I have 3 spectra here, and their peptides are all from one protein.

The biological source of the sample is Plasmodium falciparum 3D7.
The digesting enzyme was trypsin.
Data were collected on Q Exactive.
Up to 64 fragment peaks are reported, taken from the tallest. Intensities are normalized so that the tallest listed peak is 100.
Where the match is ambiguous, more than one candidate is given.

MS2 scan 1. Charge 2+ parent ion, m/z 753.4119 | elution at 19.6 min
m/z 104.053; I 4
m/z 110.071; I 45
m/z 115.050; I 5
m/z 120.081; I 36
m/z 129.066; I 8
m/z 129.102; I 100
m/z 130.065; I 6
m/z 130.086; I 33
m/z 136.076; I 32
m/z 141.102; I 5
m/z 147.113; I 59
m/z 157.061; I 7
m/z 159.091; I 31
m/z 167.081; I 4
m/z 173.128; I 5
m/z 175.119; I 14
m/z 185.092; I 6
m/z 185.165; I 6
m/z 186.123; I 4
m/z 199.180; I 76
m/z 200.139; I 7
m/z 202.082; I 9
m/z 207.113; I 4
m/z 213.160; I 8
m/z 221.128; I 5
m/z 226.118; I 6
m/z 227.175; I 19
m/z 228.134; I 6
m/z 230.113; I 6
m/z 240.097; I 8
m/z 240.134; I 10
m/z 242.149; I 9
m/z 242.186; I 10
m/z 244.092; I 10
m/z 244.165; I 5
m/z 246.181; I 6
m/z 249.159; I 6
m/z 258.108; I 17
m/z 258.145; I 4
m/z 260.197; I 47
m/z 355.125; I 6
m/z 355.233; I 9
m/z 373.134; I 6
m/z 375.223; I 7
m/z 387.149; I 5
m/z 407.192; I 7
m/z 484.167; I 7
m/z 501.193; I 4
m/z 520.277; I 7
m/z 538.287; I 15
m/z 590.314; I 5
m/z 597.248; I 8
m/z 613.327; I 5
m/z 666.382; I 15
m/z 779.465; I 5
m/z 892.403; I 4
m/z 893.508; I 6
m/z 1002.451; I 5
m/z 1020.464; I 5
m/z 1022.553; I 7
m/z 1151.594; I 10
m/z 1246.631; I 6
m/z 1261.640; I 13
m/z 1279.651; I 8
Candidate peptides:
1. LIQEENIKYDIK [0.99]
Ion assignments: 147.113: y1, 260.197: y2, 375.223: y3, 538.287: y4, 666.382: y5, 779.465: y6, 893.508: y7, 1022.553: y8, 1151.594: y9, 1279.651: y10, 227.175: b2, 355.233: b3, 1246.631: b10, 129.102: y1-H2O, 130.086: y1-NH3, 242.186: y2-H2O, 520.277: y4-H2O, 1261.640: y10-H2O, 199.180: a2, 200.139: int NI-CO, 228.134: int NI, 230.113: int QE-CO, 240.097: int QE-H2O, 242.149: int IQ, 244.092: int EN, 258.108: int QE, 355.125: int EEN-H2O, 373.134: int EEN, 387.149: int QEE, 407.192: int KYD, 501.193: int QEEN, 136.076: imm. Y

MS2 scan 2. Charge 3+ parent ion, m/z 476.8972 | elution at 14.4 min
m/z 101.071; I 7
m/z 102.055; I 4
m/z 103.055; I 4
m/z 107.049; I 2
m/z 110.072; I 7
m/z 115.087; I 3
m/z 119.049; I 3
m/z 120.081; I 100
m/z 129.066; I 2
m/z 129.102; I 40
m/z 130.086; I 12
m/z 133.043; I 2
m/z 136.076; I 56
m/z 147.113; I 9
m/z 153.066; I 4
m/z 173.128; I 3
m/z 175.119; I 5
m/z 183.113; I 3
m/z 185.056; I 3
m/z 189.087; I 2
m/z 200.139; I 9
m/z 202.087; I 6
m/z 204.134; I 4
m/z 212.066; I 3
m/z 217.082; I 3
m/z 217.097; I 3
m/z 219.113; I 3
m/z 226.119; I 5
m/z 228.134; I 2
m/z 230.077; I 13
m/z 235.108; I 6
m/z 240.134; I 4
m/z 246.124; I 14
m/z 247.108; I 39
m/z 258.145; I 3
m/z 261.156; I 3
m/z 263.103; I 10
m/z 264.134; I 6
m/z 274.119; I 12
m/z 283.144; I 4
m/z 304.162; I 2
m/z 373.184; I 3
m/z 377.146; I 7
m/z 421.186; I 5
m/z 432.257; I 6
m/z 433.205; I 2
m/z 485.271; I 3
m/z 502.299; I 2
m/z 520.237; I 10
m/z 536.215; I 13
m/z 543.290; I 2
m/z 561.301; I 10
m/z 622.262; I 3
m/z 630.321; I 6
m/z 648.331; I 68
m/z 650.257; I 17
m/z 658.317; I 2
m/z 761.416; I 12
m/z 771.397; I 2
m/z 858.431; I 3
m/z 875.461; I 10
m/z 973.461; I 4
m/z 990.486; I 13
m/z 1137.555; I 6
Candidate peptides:
1. QYFDNISEREK [0.99]
Ion assignments: 147.113: y1, 432.257: y3, 561.301: y4, 648.331: y5, 761.416: y6, 875.461: y7, 990.486: y8, 1137.555: y9, 129.102: y1-H2O, 130.086: y1-NH3, 258.145: y2-H2O, 543.290: y4-H2O, 630.321: y5-H2O, 858.431: y7-NH3, 973.461: y8-NH3, 274.119: b2-H2O, 421.186: b3-H2O, 536.215: b4-H2O, 650.257: b5-H2O, 101.071: a1, 264.134: a2, 189.087: int SE-CO, 200.139: int NI-CO, 217.082: int SE, 228.134: int NI, 230.077: int DN, 235.108: int FD-CO, 263.103: int FD, 373.184: int SER, 377.146: int FDN, 102.055: imm. E, 120.081: imm. F, 136.076: imm. Y

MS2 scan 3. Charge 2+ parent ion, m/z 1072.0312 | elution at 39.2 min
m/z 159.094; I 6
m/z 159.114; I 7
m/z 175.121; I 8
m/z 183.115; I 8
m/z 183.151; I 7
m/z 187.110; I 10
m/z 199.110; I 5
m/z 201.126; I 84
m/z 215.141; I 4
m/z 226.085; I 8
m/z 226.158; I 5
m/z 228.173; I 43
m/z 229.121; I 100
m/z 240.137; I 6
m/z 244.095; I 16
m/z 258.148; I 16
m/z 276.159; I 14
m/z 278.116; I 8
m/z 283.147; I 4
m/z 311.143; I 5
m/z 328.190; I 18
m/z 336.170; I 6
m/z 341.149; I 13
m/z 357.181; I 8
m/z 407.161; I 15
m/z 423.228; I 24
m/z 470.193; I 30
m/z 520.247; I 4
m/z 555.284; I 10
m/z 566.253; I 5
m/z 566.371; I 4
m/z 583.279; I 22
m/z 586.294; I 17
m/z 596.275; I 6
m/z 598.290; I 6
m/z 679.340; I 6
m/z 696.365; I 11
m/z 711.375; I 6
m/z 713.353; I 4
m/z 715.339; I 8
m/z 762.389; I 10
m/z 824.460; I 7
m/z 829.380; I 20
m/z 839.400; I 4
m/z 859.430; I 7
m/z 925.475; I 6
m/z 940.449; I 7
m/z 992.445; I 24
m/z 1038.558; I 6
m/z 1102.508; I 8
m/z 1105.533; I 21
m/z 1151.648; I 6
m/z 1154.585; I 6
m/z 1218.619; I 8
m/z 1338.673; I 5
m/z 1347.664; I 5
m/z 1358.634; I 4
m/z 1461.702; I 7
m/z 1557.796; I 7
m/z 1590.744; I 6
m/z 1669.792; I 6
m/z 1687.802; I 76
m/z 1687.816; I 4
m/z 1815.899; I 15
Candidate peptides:
1. DIVKPENEILYNEYFEK [0.99]
Ion assignments: 276.159: y2, 423.228: y3, 586.294: y4, 715.339: y5, 829.380: y6, 992.445: y7, 1105.533: y8, 1218.619: y9, 1347.664: y10, 1461.702: y11, 1590.744: y12, 1687.802: y13, 1815.899: y14, 229.121: b2, 328.190: b3, 925.475: b8, 1038.558: b9, 1151.648: b10, 1557.796: b13, 258.148: y2-H2O, 1669.792: y13-H2O, 201.126: a2, 226.085: int EN-H2O, 226.158: int KP, 228.173: int VK, 244.095: int EN, 278.116: int YN, 283.147: int YF-CO, 311.143: int YF, 341.149: int PEN, 357.181: int NEI, 407.161: int YNE, 470.193: int PENE, 520.247: int LYNE, 583.279: int PENEI, 696.365: int PENEIL

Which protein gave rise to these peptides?
Mediator of RNA polymerase II transcription subunit 4, putative (PF3D7_1465200, Q8IKI6).

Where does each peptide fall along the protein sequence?
DIVKPENEILYNEYFEK (33-49), LIQEENIKYDIK (50-61), QYFDNISEREK (123-133).

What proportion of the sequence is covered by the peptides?
40 of 376 residues (11%).